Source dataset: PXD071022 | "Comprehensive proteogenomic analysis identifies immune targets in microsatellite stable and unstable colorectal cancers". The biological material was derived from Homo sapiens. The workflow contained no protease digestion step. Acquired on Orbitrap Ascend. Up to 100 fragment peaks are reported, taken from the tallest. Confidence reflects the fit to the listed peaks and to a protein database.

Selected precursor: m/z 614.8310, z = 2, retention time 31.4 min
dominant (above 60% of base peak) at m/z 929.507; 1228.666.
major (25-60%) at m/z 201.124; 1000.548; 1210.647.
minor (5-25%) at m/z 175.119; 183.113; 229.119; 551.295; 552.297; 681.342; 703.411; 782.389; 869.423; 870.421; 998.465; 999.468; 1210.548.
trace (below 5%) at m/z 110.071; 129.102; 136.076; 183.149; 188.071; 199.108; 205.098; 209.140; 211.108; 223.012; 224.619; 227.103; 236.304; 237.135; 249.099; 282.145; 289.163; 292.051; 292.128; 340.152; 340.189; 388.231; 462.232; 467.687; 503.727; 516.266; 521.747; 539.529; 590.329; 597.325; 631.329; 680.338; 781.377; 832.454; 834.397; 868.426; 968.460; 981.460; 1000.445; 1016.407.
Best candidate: EVAPEIKASER, 0.99
PTMs: none
Chemical formula: C52H89N15O19
Mass error: +1.2 ppm
Matched intensity: 39%
Backbone bonds with an ion: 7 of 10
From protein: Up-regulator of cell proliferation (URGCP, Q8TCY9)
Residues: 20-30
Organism: Homo sapiens
Measured neutral mass: 1227.647 Da
Residues whose order the peaks leave open: E1-V2, A8-E10
Interpreted peaks: 175.119 -> y1, 462.232 -> y4, 590.329 -> y5, 703.411 -> y6, 832.454 -> y7, 929.507 -> y8, 1000.548 -> y9, 229.119 -> b2, 211.108 -> b2-18, 282.145 -> b3-18, 201.124 -> a2, 340.189 -> internal PEI